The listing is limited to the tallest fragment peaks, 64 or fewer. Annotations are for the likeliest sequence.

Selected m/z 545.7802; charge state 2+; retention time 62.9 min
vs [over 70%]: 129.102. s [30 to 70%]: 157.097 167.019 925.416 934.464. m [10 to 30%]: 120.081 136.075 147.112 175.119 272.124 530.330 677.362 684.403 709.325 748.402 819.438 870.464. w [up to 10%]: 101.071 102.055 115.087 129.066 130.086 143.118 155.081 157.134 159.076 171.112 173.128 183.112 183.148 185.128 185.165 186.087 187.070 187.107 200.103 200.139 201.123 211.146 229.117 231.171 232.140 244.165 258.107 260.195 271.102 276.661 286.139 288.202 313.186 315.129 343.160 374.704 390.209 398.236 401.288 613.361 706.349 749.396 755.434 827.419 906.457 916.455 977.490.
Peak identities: 102.055 -> imm. E | 129.102 -> a2+ | 157.097 -> b2+ | 159.076 -> DA-CO internal | 175.119 -> y1+ | 187.070 -> DA internal | 258.107 -> DAA internal | 272.124 -> b3+ | 286.139 -> VDA internal | 288.202 -> y2+ | 343.160 -> b4+ | 374.704 -> y6++ | 401.288 -> y3+ | 530.330 -> y4+ | 677.362 -> y5+ | 684.403 -> y6-CH4SO+ | 748.402 -> y6+ | 755.434 -> y7-CH4SO+ | 819.438 -> y7+ | 870.464 -> y8-CH4SO+ | 934.464 -> y8+
Rank 1: GVDAAM[Oxidation]ELLR
P(correct): 0.99
Next best: nothing close
Modified residues: oxidation on M6 | Chemical formula: C45H79N13O16S | Precursor error: -2.7 ppm | Intensity explained: 57% | Protein's organism: Marchantia polymorpha | Measured neutral mass: 1089.546 Da | Order not shown by the fragments: G1-V2

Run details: The analysed material came from Marchantia polymorpha. Digested with trypsin. Fragment spectra were generated by HCD and measured on Q Exactive Plus.